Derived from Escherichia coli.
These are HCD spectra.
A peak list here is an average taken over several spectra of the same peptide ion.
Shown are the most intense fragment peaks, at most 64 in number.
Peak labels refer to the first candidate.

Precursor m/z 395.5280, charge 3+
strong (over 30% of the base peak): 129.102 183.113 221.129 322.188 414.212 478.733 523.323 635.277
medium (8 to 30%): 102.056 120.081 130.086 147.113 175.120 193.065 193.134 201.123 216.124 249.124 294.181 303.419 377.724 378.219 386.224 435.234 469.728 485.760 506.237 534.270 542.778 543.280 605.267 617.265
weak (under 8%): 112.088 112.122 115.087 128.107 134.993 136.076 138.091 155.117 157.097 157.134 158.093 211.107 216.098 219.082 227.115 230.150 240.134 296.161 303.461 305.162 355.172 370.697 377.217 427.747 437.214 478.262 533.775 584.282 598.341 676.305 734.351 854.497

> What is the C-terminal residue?
Arginine, i.e. R.

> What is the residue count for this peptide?
9 residues.

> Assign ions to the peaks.
- y1 +R, 175.120
- y2 +F, 322.188
- y3 +D, 437.214
- y4 +F, 584.282
- y5++ +R, 370.697
- y6++ +S, 414.212
- y7++ +E, 478.733
- y1-NH3, 158.093
- y2-NH3, 305.162
- y7-H2O++, 469.728
- b2-H2O, 211.107
- a1, 102.056
- a2, 201.123
- internal SRFD, 506.237
- imm(R-NH3), 112.088
- imm(F), 120.081

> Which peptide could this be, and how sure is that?
1) EVESRFDFR (high)

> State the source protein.
Nucleotide-binding protein YajQ (yajQ, P0A8E7), residues 25 to 33.

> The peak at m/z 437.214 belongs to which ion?
The ion y3 accounts for m/z 437.214: the last 3 residues (DFR), charge 1+.

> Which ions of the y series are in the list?
y1, y2, y3, y4, y5, y6 and y7.